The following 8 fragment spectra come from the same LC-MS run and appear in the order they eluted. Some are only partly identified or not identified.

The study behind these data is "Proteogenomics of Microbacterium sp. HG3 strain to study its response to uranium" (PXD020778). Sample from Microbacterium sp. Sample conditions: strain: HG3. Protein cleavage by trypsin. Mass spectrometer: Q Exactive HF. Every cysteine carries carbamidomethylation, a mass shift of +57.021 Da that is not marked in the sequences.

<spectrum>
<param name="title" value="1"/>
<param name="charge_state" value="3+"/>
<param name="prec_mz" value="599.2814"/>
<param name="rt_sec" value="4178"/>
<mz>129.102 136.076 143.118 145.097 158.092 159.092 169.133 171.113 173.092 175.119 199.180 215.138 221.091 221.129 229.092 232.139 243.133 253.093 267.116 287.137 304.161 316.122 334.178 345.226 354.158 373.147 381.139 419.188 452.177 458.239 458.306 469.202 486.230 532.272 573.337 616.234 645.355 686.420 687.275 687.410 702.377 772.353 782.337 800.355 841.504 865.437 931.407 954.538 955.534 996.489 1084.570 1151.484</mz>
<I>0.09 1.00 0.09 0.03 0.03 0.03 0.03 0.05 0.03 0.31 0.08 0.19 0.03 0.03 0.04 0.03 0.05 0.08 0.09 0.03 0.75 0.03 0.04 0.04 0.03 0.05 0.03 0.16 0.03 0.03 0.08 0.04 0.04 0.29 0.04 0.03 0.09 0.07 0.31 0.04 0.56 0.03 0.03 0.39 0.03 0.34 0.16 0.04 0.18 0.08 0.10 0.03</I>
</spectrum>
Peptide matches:
1. FSHDEAIMYGIIDER: 0.99
Interpreted peaks: y1 = 175.119 | y2 = 304.161 | y3 = 419.188 | y4 = 532.272 | y5 = 645.355 | y6 = 702.377 | y7 = 865.437 | y8 = 996.489 | b5 = 616.234 | b6 = 687.275 | b7 = 800.355 | b10 = 1151.484 | y1-NH3 = 158.092 | y2-NH3 = 287.137 | b3-H2O = 354.158 | int. GI-CO = 143.118 | int. GI = 171.113 | int. YG = 221.091 | int. HD = 253.093 | int. YGI = 334.178 | immonium Y = 136.076

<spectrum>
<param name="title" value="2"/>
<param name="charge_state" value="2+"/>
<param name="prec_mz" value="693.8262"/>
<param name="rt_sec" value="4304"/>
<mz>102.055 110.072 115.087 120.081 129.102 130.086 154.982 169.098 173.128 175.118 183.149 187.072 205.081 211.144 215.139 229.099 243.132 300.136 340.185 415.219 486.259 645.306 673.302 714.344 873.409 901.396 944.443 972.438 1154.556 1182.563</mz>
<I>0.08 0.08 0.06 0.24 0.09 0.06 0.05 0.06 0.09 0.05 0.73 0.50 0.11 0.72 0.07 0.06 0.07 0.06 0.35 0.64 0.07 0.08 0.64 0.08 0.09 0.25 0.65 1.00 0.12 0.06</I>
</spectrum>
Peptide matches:
1. DRSWQPMAPLEG: 0.90
Interpreted peaks: y2 = 205.081 | y4 = 415.219 | y5 = 486.259 | y7 = 714.344 | b5 = 673.302 | b7 = 901.396 | b8 = 972.438 | b10 = 1182.563 | y2-H2O = 187.072 | a5 = 645.306 | a8 = 944.443 | int. AP = 169.098 | int. PL-CO = 183.149 | int. PL = 211.144 | int. LE-CO = 215.139 | int. PM = 229.099 | int. LE = 243.132 | int. PMA = 300.136 | int. PLE = 340.185 | immonium E = 102.055

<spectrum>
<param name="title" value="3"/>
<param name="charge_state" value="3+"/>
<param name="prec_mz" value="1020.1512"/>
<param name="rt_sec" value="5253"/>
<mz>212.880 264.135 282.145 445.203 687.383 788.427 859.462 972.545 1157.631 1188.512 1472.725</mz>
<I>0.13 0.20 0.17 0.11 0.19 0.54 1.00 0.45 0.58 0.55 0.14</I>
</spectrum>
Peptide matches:
1. EAGWEHPAFYPTTVEDAGQLATAQALER: 0.90
Interpreted peaks: y6 = 687.383 | y7 = 788.427 | y8 = 859.462 | y9 = 972.545 | y11 = 1157.631 | y14 = 1472.725 | b10 = 1188.512

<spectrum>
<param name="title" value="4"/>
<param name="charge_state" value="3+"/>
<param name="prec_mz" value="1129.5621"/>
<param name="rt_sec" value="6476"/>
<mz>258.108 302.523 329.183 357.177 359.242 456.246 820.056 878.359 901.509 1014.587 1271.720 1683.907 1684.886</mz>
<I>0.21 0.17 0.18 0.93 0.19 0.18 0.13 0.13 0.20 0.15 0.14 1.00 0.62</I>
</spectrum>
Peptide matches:
1. GAVEVQELGLYDYEHPAEDSVALATQLEALR: 0.60
Interpreted peaks: y3 = 359.242 | y8 = 901.509 | y9 = 1014.587 | y12 = 1271.720 | y16 = 1683.907 | b4 = 357.177 | b5 = 456.246 | a4 = 329.183 | int. QE = 258.108

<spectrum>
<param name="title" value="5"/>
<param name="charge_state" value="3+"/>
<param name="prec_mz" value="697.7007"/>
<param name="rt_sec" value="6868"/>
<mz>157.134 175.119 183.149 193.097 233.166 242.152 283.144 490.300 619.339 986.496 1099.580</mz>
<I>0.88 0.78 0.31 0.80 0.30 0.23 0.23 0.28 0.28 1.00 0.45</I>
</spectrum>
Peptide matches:
1. FLGQAAYLQLGYFETLTR: 0.90
Interpreted peaks: y1 = 175.119 | y4 = 490.300 | y5 = 619.339 | y8 = 986.496 | y9 = 1099.580 | a2 = 233.166 | int. LQ = 242.152

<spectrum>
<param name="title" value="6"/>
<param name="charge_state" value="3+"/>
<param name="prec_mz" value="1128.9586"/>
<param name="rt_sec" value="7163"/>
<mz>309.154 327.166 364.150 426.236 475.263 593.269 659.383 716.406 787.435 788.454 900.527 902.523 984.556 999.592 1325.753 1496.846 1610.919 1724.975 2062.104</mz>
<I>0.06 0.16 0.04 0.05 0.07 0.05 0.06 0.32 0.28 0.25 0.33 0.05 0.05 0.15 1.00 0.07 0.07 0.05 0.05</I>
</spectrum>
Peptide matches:
1. VAGTSEFVTAIQLDTKLDGIPTQVLAGALTQAR: 0.60
Interpreted peaks: y4 = 475.263 | y6 = 659.383 | y7 = 716.406 | y8 = 787.435 | y9 = 900.527 | y10 = 999.592 | y13 = 1325.753 | int. PTQ-H2O = 309.154 | int. PTQ = 327.166 | int. SEF = 364.150 | int. PTQV = 426.236

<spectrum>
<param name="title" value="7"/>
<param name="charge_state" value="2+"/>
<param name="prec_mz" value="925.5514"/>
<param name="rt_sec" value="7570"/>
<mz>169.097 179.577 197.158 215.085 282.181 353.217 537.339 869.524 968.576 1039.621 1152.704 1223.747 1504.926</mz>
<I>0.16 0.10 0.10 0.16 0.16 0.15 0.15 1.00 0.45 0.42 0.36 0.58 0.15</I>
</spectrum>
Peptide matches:
1. MTLPAIALAVPVIGQLSR: 0.90
Interpreted peaks: y8 = 869.524 | y9 = 968.576 | y10 = 1039.621 | y11 = 1152.704 | y12 = 1223.747 | y15 = 1504.926 | b2-H2O = 215.085 | int. PA = 169.097 | int. LPA = 282.181 | int. PAIA = 353.217 | int. PAIALA = 537.339

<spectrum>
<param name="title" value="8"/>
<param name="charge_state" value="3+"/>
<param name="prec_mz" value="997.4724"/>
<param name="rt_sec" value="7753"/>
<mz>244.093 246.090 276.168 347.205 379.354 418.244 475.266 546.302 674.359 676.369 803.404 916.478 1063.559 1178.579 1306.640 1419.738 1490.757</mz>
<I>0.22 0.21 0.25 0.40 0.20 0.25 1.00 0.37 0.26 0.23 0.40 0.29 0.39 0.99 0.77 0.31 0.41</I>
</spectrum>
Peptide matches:
1. ADYM[+15.9949]GMLGTVMNSLALQDFLEQAGAATR: 0.35
2. ADYMGM[+15.9949]LGTVMNSLALQDFLEQAGAATR: 0.30
3. ADYMGMLGTVM[+15.9949]NSLALQDFLEQAGAATR: 0.25
Too few site-determining ions to place the modification firmly.
Interpreted peaks, taking the likeliest candidate: y2 = 276.168 | y3 = 347.205 | y4 = 418.244 | y5 = 475.266 | y6 = 546.302 | y7 = 674.359 | y8 = 803.404 | y9 = 916.478 | y10 = 1063.559 | y11 = 1178.579 | y12 = 1306.640 | y13 = 1419.738 | y14 = 1490.757 | int. QD = 244.093 | int. MN = 246.090